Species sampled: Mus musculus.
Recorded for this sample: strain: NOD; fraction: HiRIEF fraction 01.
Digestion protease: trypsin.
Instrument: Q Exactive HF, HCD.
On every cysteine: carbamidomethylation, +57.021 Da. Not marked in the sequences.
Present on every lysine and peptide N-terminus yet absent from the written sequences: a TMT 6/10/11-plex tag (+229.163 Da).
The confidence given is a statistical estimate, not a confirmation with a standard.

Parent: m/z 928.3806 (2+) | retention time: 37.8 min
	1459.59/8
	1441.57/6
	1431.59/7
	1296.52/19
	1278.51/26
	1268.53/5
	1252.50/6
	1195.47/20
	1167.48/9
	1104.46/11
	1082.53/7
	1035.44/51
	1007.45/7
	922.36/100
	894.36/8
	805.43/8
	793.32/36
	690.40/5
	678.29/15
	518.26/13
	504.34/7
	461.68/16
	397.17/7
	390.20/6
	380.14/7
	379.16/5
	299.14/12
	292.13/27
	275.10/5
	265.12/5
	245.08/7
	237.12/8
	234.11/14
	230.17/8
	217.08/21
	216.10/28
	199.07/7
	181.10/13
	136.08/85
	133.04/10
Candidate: CQCDELCTYYQS
Confidence in the match: 99%
Runners-up: none in contention
PTMs: only the fixed ones; Molecular formula: C73[13C]4H115N18[15N]O28S3; Species: Mus musculus; Specificity: one end was not made by the enzyme
Assigned peaks: 234.11 = y2; 397.17 = y3; 390.20 = b1; 518.26 = b2; 678.29 = b3; 793.32 = b4; 922.36 = b5; 1035.44 = b6; 1195.47 = b7; 1296.52 = b8; 1459.59 = b9; 216.10 = y2-H2O; 217.08 = y2-NH3; 379.16 = y3-H2O; 380.14 = y3-NH3; 1278.51 = b8-H2O; 1441.57 = b9-H2O; 894.36 = a5; 1007.45 = a6; 1167.48 = a7; 1268.53 = a8; 1431.59 = a9; 237.12 = internal-TY-CO; 245.08 = internal-DE; 265.12 = internal-TY; 292.13 = internal-YQ; 133.04 = immonium C(cam); 136.08 = immonium Y; 230.17 = cleaved tag